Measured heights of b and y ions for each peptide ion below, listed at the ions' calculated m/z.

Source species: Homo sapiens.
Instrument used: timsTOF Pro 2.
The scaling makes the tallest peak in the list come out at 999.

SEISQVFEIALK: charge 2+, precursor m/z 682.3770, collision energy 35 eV
260.197 248 y2
330.166 141 b3
331.234 190 y3
417.198 308 b4
444.318 282 y4
573.361 253 y5
644.325 153 b6
720.429 153 y6
819.497 227 y7
920.436 216 b8
947.556 179 y8
1034.588 999 y9
1147.672 305 y10

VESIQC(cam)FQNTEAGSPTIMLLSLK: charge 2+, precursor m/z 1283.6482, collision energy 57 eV
260.197 727 y2
316.150 560 b3
347.229 921 y3
429.234 588 b4
460.313 427 y4
557.293 927 b5
573.397 255 y5
704.438 999 y6
717.324 749 b6
817.522 228 y7
864.392 294 b7
918.569 455 y8
992.451 250 b8
1015.622 882 y9
1102.654 161 y10
1106.494 333 b9
1159.676 50 y11
1207.541 194 b10
1230.713 477 y12
1336.584 211 b11
1359.755 316 y13
1460.803 416 y14
1574.846 355 y15
1702.904 283 y16

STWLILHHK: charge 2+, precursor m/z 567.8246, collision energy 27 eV
189.087 688 b2
284.172 331 y2
375.166 525 b3
421.231 345 y3
488.250 402 b4
534.315 265 y4
601.334 294 b5
647.399 791 y5
714.419 311 b6
760.483 999 y6
851.477 482 b7
946.562 397 y7
988.536 237 b8

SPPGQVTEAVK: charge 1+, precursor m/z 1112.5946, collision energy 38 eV
547.309 973 y5
566.293 999 b6
646.377 919 y6
667.341 513 b7
867.421 318 b9
966.489 592 b10

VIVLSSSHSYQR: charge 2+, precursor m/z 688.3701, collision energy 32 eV
312.228 725 b3
425.312 714 b4
466.241 440 y3
553.273 526 y4
690.332 999 y5
777.364 703 y6
823.467 381 b8
864.396 333 y7
910.499 462 b9
951.428 833 y8
1064.512 677 y9
1163.580 424 y10

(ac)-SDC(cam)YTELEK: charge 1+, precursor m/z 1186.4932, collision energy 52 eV
389.239 999 y3
619.330 616 y5
669.218 522 b5
782.393 749 y6
911.345 539 b7
942.424 216 y7
1040.388 355 b8

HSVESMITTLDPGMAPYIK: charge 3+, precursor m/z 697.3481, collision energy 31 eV
438.736 981 y8++
453.209 999 b4
496.250 423 y9++
520.313 927 y4
540.241 720 b5
591.350 792 y5
671.282 684 b6
684.827 540 b13++
779.412 675 y7
784.366 945 b7
876.465 855 y8
885.413 693 b8
986.461 756 b9
991.492 387 y9
1205.624 432 y11
1306.671 603 y12

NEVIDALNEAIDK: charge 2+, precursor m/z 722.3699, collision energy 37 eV
244.093 328 b2
343.161 381 b3
375.224 198 y3
446.261 338 y4
456.245 270 b4
575.304 246 y5
689.346 734 y6
755.393 454 b7
802.430 507 y7
873.468 767 y8
988.495 999 y9
998.479 415 b9
1101.579 174 y10

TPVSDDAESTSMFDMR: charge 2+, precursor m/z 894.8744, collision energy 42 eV
298.176 999 b3
306.159 583 y2
385.208 361 b4
421.186 577 y3
500.235 588 b5
568.255 405 y4
615.262 505 b6
686.299 222 b7
699.295 211 y5
786.327 355 y6
815.342 483 b8
887.375 333 y7
902.374 483 b9
974.407 682 y8
1103.450 660 y9
1174.487 372 y10
1221.494 222 b12
1289.514 611 y11
1404.541 211 y12
1483.589 294 b14
1491.573 505 y13

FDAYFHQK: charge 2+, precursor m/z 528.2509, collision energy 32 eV
263.103 313 b2
275.171 378 y2
334.140 586 b3
412.230 812 y3
497.203 304 b4
559.299 639 y4
722.362 348 y5
793.399 999 y6
908.426 356 y7